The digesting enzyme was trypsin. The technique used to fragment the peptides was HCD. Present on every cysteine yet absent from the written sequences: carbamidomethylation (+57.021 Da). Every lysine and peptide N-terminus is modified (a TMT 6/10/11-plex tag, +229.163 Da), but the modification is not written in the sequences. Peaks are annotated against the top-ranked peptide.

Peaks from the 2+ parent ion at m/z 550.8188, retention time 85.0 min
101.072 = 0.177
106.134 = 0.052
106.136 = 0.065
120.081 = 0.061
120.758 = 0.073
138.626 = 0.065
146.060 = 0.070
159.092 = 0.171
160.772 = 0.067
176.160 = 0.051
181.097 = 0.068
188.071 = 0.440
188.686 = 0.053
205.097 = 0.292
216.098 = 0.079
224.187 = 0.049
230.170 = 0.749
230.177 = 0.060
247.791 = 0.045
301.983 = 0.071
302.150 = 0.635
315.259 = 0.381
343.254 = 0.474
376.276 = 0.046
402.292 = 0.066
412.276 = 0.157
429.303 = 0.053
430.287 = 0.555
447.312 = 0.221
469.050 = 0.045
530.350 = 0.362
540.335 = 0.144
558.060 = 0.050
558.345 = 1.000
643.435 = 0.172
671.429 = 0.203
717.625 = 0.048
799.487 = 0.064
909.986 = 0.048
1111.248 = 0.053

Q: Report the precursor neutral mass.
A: The value is 1099.623 Da, the product of (m/z − 1.00728) and 2.

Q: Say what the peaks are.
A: 205.097 y1+ | 302.150 y2+ | 343.254 b1+ | 430.287 b2+ | 558.345 b3+ | 671.429 b4+ | 799.487 b5+ | 412.276 b2-H2O+ | 540.335 b3-H2O+ | 315.259 a1+ | 402.292 a2+ | 530.350 a3+ | 643.435 a4+ | 216.098 internal SQ | 101.072 Imm-Q | 159.092 Imm-W | 230.170 intact tag

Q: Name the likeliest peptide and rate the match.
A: ISQLQPW, 0.99

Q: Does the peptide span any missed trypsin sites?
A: Missed sites: 0.

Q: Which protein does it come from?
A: Tyrosyl-DNA phosphodiesterase 1 (Tdp1, Q9VQM4), residues 319 to 325.

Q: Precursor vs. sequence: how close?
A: m/z (calc) = 550.8187; error = +0.1 ppm.